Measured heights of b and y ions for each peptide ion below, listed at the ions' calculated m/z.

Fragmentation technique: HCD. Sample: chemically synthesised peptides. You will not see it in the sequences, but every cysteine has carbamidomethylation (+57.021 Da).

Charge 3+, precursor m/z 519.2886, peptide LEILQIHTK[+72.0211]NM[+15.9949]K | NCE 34
147.113=13.2 "y1"
243.134=100.0 "b2"
294.148=9.6 "y2"
356.218=8.5 "b3"
408.191=12.0 "y3"
423.711=14.7 "y6(2+)"
480.253=12.5 "y7(2+)"
544.282=8.2 "y8(2+)"
597.361=2.4 "b5"
600.824=46.0 "y9(2+)"
608.307=10.6 "y4"
657.366=29.4 "y10(2+)"
709.355=30.5 "y5"
721.887=11.1 "y11(2+)"
846.414=52.0 "y6"
959.498=34.2 "y7"
1087.556=13.9 "y8"
1200.641=6.1 "y9"

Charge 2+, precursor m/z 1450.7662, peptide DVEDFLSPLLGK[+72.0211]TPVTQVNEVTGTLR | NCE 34
175.119=34.3 "y1"
215.103=38.6 "b2"
344.145=29.4 "b3"
459.172=40.3 "b4"
547.320=47.6 "y5"
646.388=29.9 "y6"
806.357=23.2 "b7"
889.474=24.6 "y8"
1217.648=31.2 "y11"
1413.770=100.0 "y13"
1514.817=58.9 "y14"
1771.955=34.6 "y16"

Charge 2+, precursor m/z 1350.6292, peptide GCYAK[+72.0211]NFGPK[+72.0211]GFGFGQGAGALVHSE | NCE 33
372.151=100.0 "y3"
471.220=17.4 "y4"
584.304=19.3 "y5"
712.362=25.0 "y7"
840.421=50.3 "y9"
1025.501=47.7 "y11"
1229.591=44.8 "y13"
1376.659=19.4 "y14"
1433.681=52.2 "y15"
1730.850=43.4 "y17"
1787.871=50.4 "y18"

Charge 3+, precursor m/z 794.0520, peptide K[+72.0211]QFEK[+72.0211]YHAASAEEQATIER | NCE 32
175.119=50.3 "y1"
209.126=2.3 "y3(2+)"
304.162=9.4 "y2"
329.182=100.0 "b2"
359.198=1.4 "y6(2+)"
417.246=6.6 "y3"
476.250=21.6 "b3"
488.241=1.2 "y8(2+)"
518.293=17.0 "y4"
553.269=10.0 "b7(2+)"
588.788=8.4 "b8(2+)"
589.330=26.2 "y5"
605.293=8.7 "b4"
667.822=0.8 "b10(2+)"
703.341=9.0 "b11(2+)"
706.842=39.1 "y13(2+)"
717.389=12.0 "y6"
767.862=5.1 "b12(2+)"
788.374=34.7 "y14(2+)"
805.409=8.4 "b5"
846.432=30.5 "y7"
888.432=32.8 "y15(2+)"
896.413=0.9 "b14(2+)"
952.953=22.5 "y16(2+)"
968.472=4.5 "b6"
975.474=16.7 "y8"
1026.487=90.1 "y17(2+)"
1038.997=3.3 "b17(2+)"
1046.511=29.5 "y9"
1090.516=13.7 "y18(2+)"
1105.531=2.2 "b7"
1133.543=40.3 "y10"
1176.568=1.4 "b8"
1204.580=69.3 "y11"
1247.605=0.7 "b9"
1275.618=61.2 "y12"
1405.675=1.8 "b11"
1412.676=23.5 "y13"
1575.740=3.2 "y14"

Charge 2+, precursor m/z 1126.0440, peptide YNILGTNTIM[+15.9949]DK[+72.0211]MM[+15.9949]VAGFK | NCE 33
147.113=6.5 "y1"
278.114=100.0 "b2"
294.181=3.9 "y2"
351.203=11.6 "y3"
391.198=26.0 "b3"
422.240=17.4 "y4"
504.282=1.6 "b4"
521.308=6.1 "y5"
561.303=0.9 "b5"
668.344=4.9 "y6"
799.384=5.4 "y7"
874.407=1.4 "y15(2+)"
999.500=5.3 "y8"
1114.527=3.7 "y9"
1261.562=2.1 "y10"
1475.694=1.2 "y12"

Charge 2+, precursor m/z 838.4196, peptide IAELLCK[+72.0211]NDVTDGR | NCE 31
175.119=13.3 "y1"
185.128=62.3 "b2"
232.140=42.9 "y2"
314.171=100.0 "b3"
347.167=14.6 "y3"
427.255=46.9 "b4"
448.215=23.0 "y4"
540.339=4.5 "b5"
547.283=20.6 "y5"
662.310=11.4 "y6"
776.353=39.0 "y7"
976.469=35.5 "y8"
1444.699=0.3 "b12"
1491.711=3.7 "y12"